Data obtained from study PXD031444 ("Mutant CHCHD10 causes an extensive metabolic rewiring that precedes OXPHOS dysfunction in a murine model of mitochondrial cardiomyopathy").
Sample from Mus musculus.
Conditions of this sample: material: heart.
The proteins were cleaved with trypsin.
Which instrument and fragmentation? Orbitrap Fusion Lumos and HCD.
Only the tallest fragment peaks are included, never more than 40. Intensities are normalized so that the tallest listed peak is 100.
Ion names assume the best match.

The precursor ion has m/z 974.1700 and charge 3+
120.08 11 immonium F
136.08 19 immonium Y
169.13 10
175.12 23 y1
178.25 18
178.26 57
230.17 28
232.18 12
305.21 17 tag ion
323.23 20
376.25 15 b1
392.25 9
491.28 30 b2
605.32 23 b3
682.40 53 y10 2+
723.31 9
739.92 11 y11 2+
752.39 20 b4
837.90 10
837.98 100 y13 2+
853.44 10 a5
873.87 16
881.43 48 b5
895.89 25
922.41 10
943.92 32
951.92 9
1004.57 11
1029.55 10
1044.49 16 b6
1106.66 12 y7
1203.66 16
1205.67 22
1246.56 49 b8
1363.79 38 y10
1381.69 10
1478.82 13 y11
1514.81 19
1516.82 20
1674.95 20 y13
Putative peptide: [TMTpro]-ADNFEYSDPVDGSISK[TMTpro]NQGLR
Confidence: 99%
Molecular formula: C114[13C]14H200N30[15N]4O43
Error: +0.8 ppm
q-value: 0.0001
Source protein: Phosphoglucomutase-1 (Pgm1, Q9D0F9)
Organism: Mus musculus
Measured neutral mass: 2919.488 Da